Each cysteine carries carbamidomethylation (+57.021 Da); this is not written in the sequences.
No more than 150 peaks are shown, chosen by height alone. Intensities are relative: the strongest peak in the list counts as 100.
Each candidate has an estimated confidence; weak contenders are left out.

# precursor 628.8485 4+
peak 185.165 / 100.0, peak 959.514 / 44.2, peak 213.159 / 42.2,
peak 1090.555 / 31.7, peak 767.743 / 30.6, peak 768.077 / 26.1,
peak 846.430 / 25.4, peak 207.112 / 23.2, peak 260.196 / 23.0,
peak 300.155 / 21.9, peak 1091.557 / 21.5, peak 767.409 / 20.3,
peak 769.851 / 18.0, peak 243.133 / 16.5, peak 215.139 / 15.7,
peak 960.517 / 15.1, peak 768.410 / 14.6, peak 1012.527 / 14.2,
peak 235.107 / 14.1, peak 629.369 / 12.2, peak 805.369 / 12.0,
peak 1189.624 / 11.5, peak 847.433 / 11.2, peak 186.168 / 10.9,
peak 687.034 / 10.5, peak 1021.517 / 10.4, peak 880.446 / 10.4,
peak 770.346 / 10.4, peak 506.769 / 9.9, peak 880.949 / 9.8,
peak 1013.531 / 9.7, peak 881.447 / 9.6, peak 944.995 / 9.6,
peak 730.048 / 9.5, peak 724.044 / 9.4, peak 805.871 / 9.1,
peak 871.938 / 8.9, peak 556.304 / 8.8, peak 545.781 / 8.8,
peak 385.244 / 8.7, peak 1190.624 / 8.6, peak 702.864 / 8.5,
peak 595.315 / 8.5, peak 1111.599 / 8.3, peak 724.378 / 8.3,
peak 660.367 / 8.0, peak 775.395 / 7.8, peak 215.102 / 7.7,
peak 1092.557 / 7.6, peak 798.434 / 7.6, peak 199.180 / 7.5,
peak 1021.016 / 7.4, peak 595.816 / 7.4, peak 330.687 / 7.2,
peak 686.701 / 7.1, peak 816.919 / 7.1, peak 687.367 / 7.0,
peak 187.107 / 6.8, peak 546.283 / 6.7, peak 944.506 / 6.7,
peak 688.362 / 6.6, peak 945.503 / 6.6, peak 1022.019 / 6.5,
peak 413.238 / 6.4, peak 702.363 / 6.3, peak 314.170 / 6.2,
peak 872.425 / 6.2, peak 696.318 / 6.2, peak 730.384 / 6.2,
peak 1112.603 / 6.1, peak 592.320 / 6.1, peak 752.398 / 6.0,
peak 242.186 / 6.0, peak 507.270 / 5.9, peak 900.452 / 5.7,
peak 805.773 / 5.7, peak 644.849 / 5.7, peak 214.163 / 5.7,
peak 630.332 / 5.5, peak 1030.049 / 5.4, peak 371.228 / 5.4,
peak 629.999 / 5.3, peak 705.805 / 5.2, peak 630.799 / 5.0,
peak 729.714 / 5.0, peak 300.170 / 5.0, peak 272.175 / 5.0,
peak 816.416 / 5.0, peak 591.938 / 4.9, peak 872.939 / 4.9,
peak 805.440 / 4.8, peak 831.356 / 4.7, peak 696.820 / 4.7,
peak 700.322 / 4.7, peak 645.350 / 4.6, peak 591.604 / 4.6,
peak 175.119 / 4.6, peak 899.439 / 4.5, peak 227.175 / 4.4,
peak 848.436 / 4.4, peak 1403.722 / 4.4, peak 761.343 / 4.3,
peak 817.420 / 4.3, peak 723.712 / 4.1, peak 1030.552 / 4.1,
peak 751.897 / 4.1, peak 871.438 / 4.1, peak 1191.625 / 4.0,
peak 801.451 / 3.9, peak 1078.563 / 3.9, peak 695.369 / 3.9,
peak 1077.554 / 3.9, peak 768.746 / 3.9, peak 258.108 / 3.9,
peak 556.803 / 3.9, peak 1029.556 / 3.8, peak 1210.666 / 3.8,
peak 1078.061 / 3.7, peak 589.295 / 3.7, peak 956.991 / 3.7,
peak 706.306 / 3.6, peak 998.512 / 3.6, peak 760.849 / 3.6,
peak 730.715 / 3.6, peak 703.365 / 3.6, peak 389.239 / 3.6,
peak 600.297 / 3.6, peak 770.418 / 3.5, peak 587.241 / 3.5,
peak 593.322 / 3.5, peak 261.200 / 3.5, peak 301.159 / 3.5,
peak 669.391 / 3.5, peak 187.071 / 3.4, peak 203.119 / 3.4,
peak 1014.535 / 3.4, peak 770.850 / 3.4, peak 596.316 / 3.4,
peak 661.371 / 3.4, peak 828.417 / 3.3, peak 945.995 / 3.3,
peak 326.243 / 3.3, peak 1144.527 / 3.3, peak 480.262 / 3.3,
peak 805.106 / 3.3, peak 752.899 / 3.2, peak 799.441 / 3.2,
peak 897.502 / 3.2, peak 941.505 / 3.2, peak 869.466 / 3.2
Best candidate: VILEGLKQEVDVVMLADRDEIK, probability 99%
Monoisotopic mass: 2511.3618 Da | Precursor mass error: +1.2 ppm | Intensity explained: 65% | Cleavages seen: 17 of 21 | Protein: ABC-type uncharacterized transport system (Cthe_2708, A3DIX8) | Stretches of unproven order: G5-K7, R18-D19, I21-K22
Interpreted peaks:
260.20 y2
389.24 y3
660.37 y5
330.69 y5++
775.40 y6
846.43 y7
959.51 y8
480.26 y8++
1090.56 y9
545.78 y9++
1189.62 y10
595.32 y10++
644.85 y11++
1403.72 y12
702.36 y12++
751.90 y13++
816.42 y14++
880.45 y15++
1029.56 y18++
686.70 y18+++
729.71 y19+++
767.41 y20+++
805.11 y21+++
213.16 b2
326.24 b3
242.19 y2-H2O
371.23 y3-H2O
828.42 y7-H2O
941.51 y8-H2O
871.44 y15-H2O++
871.94 y15-NH3++
185.17 a2
187.07 EG internal
187.11 VD-CO internal
199.18 IL-CO internal
215.10 VD internal
215.14 LE-CO internal
227.18 IL internal
243.13 LE internal
258.11 QE internal
300.16 LEG internal
314.17 VDV internal
413.24 ILEG internal
186.17 a2 iso1
214.16 b2 iso1
261.20 y2 iso1
301.16 LEG internal iso1
546.28 y9++ iso1
595.82 y10++ iso1
596.32 y10++ iso2
645.35 y11++ iso1
661.37 y5 iso1
687.03 y18+++ iso1
687.37 y18+++ iso2
702.86 y12++ iso1
703.37 y12++ iso2
730.05 y19+++ iso1
730.38 y19+++ iso2
730.72 y19+++ iso3
752.40 y13++ iso1
752.90 y13++ iso2
767.74 y20+++ iso1
768.08 y20+++ iso2
768.41 y20+++ iso3
805.44 y21+++ iso1
805.77 y21+++ iso2
816.92 y14++ iso1
817.42 y14++ iso2
847.43 y7 iso1
848.44 y7 iso2
880.95 y15++ iso1
881.45 y15++ iso2
960.52 y8 iso1
1030.05 y18++ iso1
1030.55 y18++ iso2
1091.56 y9 iso1
1092.56 y9 iso2
1190.62 y10 iso1
1191.63 y10 iso2

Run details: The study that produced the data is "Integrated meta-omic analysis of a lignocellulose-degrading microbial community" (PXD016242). Conditions of this sample: organism: SEM1b microbial consortium (Ruminiclostridium thermocellum, Coprothermobacter proteolyticus, Methanothermobacter thermautotrophicus and others); material: cells from culture; medium: spruce cellulose medium; time: 18 h. Proteins were proteolysed with trypsin. Measured on Q Exactive (HCD).